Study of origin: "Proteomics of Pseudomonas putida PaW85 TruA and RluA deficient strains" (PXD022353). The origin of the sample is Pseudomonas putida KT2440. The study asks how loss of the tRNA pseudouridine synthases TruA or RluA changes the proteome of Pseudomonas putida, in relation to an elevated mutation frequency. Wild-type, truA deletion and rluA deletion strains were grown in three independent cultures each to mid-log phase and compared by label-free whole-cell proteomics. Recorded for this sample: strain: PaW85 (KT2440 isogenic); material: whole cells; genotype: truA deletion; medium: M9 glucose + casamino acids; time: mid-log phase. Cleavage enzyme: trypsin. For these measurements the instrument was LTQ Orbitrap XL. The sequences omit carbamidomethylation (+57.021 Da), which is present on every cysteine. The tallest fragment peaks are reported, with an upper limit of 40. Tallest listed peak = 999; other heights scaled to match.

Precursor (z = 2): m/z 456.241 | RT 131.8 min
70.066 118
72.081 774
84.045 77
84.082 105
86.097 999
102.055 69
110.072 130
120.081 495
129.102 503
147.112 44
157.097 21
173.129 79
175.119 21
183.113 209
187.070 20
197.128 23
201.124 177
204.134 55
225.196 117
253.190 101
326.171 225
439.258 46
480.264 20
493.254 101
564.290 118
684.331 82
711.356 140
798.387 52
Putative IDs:
1. LSFAFNGR (99%)
Modifications: none; Theoretical neutral mass: 910.4661 Da; Protein: AMP nucleosidase (PP_1631, Q88ME2)
Explained peaks: 175.119 is y1; 493.254 is y4; 564.290 is y5; 711.356 is y6; 798.387 is y7; 201.124 is b2; 183.113 is b2-H2O; 173.129 is a2; 86.097 is imm. L/I; 120.081 is imm. F